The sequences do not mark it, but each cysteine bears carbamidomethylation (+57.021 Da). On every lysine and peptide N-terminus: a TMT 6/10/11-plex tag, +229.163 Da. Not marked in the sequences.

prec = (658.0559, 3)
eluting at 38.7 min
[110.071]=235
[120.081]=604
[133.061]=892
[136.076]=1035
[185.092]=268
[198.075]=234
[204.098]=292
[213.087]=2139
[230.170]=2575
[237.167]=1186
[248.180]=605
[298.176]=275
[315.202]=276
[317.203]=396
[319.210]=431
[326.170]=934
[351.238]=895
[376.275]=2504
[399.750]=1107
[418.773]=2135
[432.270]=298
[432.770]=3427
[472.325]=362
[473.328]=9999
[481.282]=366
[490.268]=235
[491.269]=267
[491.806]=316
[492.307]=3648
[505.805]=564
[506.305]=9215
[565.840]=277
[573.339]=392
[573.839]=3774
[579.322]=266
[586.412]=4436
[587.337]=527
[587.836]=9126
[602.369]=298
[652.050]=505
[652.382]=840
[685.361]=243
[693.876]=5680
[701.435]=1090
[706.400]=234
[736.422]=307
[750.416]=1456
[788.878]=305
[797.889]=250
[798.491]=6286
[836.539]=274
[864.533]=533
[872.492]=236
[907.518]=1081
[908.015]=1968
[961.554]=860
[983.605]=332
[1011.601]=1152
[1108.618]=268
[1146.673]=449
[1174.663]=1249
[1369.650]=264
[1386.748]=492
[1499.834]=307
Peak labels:
- y1, 376.275
- y2, 473.328
- y2²⁺, 237.167
- y3, 586.412
- y4, 701.435
- y5, 798.491
- y5²⁺, 399.750
- y6, 961.554
- y6²⁺, 481.282
- y7, 1108.618
- b2²⁺, 351.238
- b3, 864.533
- b3²⁺, 432.770
- b4, 1011.601
- b4²⁺, 506.305
- b5, 1174.663
- b5²⁺, 587.836
- b7, 1386.748
- b7²⁺, 693.876
- b8, 1499.834
- b8²⁺, 750.416
- b5-NH3²⁺, 579.322
- b7-NH3²⁺, 685.361
- a3, 836.539
- a4, 983.605
- a5, 1146.673
- precursor-H2O³⁺, 652.050
- precursor-NH3³⁺, 652.382
- int PD-CO, 185.092
- int PD, 213.087
- int PDL, 326.170
- Imm-F, 120.081
- Imm-Y, 136.076
- tag ion, 230.170
Sequences that fit:
1. KNYFYPDLPK (99%)
PTMs: only the fixed ones | Chemical formula: C87[13C]12H149N16[15N]3O22 | Calculated mass: 1971.1438 Da | Mass error: +1.0 ppm | Cleavages seen: 8 of 9 | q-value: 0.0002 | Source protein: Aspartyl/glutamyl-tRNA(Asn/Gln) amidotransferase subunit B (gatB, A0A6P1ZJX9) | Protein positions: 80-89 | Residues whose order the peaks leave open: K1-N2

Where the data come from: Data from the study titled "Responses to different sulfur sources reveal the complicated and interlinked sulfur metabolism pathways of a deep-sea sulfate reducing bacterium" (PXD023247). This sample is of Oceanidesulfovibrio marinus origin. Conditions of this sample: run type: fraction series; strain: CS1; material: cells. Enzymatic digestion was performed using trypsin. How were the spectra acquired? On Q Exactive Plus, using HCD.